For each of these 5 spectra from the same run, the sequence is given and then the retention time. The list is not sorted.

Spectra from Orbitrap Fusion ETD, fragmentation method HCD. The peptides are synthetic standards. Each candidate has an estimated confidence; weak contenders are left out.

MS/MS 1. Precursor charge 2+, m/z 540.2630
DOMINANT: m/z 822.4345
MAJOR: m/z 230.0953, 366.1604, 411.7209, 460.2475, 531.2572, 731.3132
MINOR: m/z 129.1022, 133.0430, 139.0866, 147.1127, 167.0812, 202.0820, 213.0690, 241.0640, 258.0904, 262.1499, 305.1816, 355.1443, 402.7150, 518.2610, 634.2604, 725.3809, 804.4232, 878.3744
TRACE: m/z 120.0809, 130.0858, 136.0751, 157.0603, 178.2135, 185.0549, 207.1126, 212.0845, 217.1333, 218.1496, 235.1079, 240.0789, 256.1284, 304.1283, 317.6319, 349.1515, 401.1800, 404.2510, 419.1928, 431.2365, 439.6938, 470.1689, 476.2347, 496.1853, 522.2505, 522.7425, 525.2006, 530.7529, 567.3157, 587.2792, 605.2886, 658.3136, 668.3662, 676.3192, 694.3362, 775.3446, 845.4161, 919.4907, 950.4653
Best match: C(cam)PPGTYVSAK - confident, 99%
Peaks accounted for: y1-H2O at 129.1022, y1-NH3 at 130.0858, a1 at 133.0430, Y immonium at 136.0751, y1 at 147.1127, y2 at 218.1496, a2 at 230.0953, b2-H2O at 240.0789, int(PGT) at 256.1284, b2 at 258.0904, y3 at 305.1816, b3 at 355.1443, y8-H2O 2+ at 402.7150, y4 at 404.2510, y8 2+ at 411.7209, int(PGTY) at 419.1928, y9 2+ at 460.2475, int(PGTYV) at 518.2610, prec-H2O 2+ at 531.2572, y5 at 567.3157, int(PGTYVS) at 605.2886, y6 at 668.3662, y7 at 725.3809, b7 at 775.3446, y8-H2O at 804.4232, y8 at 822.4345, y9 at 919.4907
tR = 19.4 min

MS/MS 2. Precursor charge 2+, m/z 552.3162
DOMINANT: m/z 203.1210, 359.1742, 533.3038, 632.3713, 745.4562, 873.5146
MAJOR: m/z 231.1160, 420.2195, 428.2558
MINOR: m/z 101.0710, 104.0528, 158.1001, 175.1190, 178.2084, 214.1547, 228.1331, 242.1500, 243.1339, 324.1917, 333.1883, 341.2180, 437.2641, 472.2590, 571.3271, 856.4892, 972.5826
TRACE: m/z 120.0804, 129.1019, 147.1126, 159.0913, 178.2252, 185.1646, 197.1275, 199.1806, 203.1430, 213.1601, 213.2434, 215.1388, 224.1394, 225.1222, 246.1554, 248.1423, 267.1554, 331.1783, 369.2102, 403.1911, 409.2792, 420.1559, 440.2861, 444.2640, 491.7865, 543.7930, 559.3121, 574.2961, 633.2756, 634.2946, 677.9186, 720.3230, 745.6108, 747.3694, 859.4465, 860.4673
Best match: MVQIVISSAR - confident, 99%
Peaks accounted for: Q immonium at 101.0710, M immonium at 104.0528, y1 at 175.1190, int(IV-CO) at 185.1646, a2 at 203.1210, int(IV) at 213.1601, int(QI-CO) at 214.1547, int(VQ) at 228.1331, b2 at 231.1160, int(QI) at 242.1500, y2 at 246.1554, y5 2+ at 267.1554, a3 at 331.1783, y3 at 333.1883, int(VQI) at 341.2180, b3 at 359.1742, y4-NH3 at 403.1911, y4 at 420.2195, y8-H2O 2+ at 428.2558, y8 2+ at 437.2641, int(VQIV) at 440.2861, a4 at 444.2640, b4 at 472.2590, y5 at 533.3038, b5 at 571.3271, y6 at 632.3713, y7 at 745.4562, y8-NH3 at 856.4892, y8 at 873.5146, y9 at 972.5826
tR = 34.9 min

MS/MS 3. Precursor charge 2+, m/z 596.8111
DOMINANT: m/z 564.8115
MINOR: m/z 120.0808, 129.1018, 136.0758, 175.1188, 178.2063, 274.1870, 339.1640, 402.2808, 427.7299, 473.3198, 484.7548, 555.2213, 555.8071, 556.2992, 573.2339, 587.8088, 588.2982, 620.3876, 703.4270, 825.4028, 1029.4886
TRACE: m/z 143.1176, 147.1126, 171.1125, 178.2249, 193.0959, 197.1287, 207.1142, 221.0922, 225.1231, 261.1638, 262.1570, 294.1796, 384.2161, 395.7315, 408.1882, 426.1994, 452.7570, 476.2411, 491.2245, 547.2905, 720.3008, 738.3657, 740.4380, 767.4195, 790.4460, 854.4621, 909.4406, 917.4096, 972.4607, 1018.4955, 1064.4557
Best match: (pyro)-QLNSM(ox)FAKVR - confident, 99%
Peaks accounted for: F immonium at 120.0808, y1 at 175.1188, a2 at 197.1287, b2-H2O at 207.1142, b2 at 225.1231, y2 at 274.1870, b3 at 339.1640, y6 2+ at 384.2161, y7-CH4SO 2+ at 395.7315, y3 at 402.2808, b4-H2O at 408.1882, b4 at 426.1994, y7 2+ at 427.7299, y8-CH4SO 2+ at 452.7570, y4 at 473.3198, y8-NH3 2+ at 476.2411, y8 2+ at 484.7548, b5-H2O at 555.2213, prec-CH4SO 2+ at 564.8115, b5 at 573.2339, prec-H2O 2+ at 587.8088, prec-NH3 2+ at 588.2982, y5 at 620.3876, y6-CH4SO at 703.4270, b6 at 720.3008, y6 at 767.4195, y7-CH4SO at 790.4460, y7 at 854.4621, b9 at 1018.4955
tR = 41.0 min

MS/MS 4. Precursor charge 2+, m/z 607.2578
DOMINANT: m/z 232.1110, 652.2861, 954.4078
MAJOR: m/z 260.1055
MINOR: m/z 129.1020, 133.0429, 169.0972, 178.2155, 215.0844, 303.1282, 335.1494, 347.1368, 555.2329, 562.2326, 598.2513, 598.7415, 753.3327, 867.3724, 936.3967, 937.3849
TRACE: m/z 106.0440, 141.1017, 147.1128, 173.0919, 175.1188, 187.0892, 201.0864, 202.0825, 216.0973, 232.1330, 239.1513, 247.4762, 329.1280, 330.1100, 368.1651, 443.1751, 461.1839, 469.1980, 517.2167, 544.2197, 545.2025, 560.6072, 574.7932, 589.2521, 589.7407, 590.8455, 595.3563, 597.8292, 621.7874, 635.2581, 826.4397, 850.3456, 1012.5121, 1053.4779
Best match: C(cam)VSNTPGYC(cam)R - confident, 99%
Peaks accounted for: a1 at 133.0429, y1 at 175.1188, int(SN) at 202.0825, int(NT) at 216.0973, a2 at 232.1110, b2 at 260.1055, int(SNT) at 303.1282, b3-H2O at 329.1280, y2 at 335.1494, b3 at 347.1368, y6-H2O 2+ at 368.1651, b4 at 461.1839, y8-NH3 2+ at 469.1980, b5-H2O at 544.2197, b5-NH3 at 545.2025, y4 at 555.2329, b5 at 562.2326, prec-H2O 2+ at 598.2513, prec-NH3 2+ at 598.7415, y5-NH3 at 635.2581, y5 at 652.2861, y6 at 753.3327, y7-NH3 at 850.3456, y7 at 867.3724, y8-H2O at 936.3967, y8-NH3 at 937.3849, y8 at 954.4078, y9 at 1053.4779
tR = 17.1 min

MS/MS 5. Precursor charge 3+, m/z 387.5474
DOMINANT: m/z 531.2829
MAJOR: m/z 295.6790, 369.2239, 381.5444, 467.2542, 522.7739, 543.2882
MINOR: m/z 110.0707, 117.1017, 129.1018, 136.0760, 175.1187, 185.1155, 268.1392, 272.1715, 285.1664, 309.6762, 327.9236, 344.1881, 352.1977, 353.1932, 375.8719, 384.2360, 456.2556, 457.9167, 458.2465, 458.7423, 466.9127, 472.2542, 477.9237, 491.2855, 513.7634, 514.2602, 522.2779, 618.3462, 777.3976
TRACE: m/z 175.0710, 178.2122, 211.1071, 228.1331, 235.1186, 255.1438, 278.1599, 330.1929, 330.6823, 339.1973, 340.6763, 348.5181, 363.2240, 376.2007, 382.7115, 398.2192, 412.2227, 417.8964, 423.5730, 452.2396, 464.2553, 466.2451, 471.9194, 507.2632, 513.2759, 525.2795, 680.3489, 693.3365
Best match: VQRPHSSPPR - confident, 99%
Peaks accounted for: H immonium at 110.0707, int(SS) at 175.0710, y1 at 175.1187, y3 2+ at 185.1155, b2-NH3 at 211.1071, b2 at 228.1331, int(PH) at 235.1186, y2-NH3 at 255.1438, y2 at 272.1715, int(QR) at 285.1664, b5 2+ at 309.6762, y6 2+ at 340.6763, b6-H2O 2+ at 344.1881, y3-NH3 at 352.1977, b6 2+ at 353.1932, y3 at 369.2239, prec-H2O 3+ at 381.5444, b3 at 384.2360, y4 at 456.2556, y8-H2O 2+ at 458.2465, y8-NH3 2+ at 458.7423, y8 2+ at 467.2542, y9-H2O 2+ at 522.2779, y9-NH3 2+ at 522.7739, y5-H2O at 525.2795, y9 2+ at 531.2829, y5 at 543.2882, b5 at 618.3462, y6 at 680.3489, y7 at 777.3976
tR = 10.0 min